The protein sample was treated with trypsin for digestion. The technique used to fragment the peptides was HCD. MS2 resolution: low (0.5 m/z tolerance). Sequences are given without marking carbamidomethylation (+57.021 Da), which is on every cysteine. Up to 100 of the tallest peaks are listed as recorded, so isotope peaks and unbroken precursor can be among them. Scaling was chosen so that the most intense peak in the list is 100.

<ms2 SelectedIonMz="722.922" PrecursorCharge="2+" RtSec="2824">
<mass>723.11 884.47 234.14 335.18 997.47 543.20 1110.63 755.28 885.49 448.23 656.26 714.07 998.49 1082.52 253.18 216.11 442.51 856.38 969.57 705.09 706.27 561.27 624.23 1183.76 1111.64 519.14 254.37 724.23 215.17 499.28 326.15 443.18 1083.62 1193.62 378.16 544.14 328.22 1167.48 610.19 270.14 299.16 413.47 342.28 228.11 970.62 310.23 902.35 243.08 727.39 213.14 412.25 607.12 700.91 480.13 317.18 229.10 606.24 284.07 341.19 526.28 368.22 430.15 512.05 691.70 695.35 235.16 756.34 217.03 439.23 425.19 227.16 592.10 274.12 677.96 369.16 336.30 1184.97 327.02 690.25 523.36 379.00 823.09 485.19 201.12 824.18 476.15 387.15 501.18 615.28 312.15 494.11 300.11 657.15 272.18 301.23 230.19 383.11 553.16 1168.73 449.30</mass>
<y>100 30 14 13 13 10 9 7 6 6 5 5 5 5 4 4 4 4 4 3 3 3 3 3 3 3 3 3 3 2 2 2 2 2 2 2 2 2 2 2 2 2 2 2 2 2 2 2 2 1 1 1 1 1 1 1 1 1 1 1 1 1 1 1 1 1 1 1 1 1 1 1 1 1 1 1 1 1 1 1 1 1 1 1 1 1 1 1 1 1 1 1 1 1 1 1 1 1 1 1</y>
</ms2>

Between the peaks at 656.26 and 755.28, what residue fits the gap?
The gap amounts to 99.02; the matching residue is valine (V) at residue mass 99.07.

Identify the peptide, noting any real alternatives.
LRTGDIVEILTSK
Certainty: very strong
Lower-ranked matches: none

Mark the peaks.
- 234.14: y2
- 335.18: y3
- 448.23: y4
- 561.27: y5
- 690.25: y6
- 270.14: b2
- 543.20: b5
- 656.26: b6
- 755.28: b7
- 884.47: b8
- 997.47: b9
- 499.28: b9^2
- 1110.63: b10
- 216.11: y2-H2O
- 317.18: y3-H2O
- 253.18: b2-NH3
- 526.28: b5-NH3
- 1193.62: b11-H2O
- 727.39: a7
- 856.38: a8
- 714.07: prec-H2O^2
- 449.30: y4 isotope
- 544.14: b5 isotope
- 657.15: b6 isotope
- 756.34: b7 isotope
- 998.49: b9 isotope
- 1111.64: b10 isotope

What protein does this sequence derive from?
GTP pyrophosphokinase (relA, O54408), residues 443 to 455.

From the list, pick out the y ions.
y2, y3, y4, y5 and y6.